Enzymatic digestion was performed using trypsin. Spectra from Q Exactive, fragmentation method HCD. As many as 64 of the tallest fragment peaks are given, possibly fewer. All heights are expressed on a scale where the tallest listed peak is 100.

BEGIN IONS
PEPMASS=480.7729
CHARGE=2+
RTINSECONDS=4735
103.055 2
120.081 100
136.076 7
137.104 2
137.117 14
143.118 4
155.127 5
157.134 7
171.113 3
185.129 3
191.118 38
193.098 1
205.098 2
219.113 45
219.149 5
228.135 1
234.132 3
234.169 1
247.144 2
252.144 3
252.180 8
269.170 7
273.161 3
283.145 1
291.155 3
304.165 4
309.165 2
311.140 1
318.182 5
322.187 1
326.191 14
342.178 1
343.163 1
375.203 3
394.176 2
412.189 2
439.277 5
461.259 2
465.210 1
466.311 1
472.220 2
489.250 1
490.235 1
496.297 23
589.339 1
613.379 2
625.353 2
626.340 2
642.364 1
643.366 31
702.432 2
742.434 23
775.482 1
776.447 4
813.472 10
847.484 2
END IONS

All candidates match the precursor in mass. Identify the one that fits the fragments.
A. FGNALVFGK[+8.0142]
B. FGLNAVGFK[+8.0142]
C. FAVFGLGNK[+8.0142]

It's C: FAVFGLGNK[+8.0142]. Counting the matched b and y ions gives 3 for A, 6 for B and 11 for C.

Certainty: 99%
Peak labels:
120.081 imm. F
137.117 y1-H2O
143.118 internal-AV-CO
155.127 y1
171.113 internal-AV
191.118 a2
205.098 internal-FG
219.113 b2
219.149 internal-VF-CO
228.135 internal-GLG
247.144 internal-VF
252.144 y2-NH3
269.170 y2
304.165 internal-VFG
309.165 y3-NH3
318.182 b3
322.187 y6++
326.191 y3
342.178 internal-GLGN
375.203 internal-AVFG
439.277 y4
496.297 y5
626.340 y6-NH3
643.366 y6
742.434 y7
813.472 y8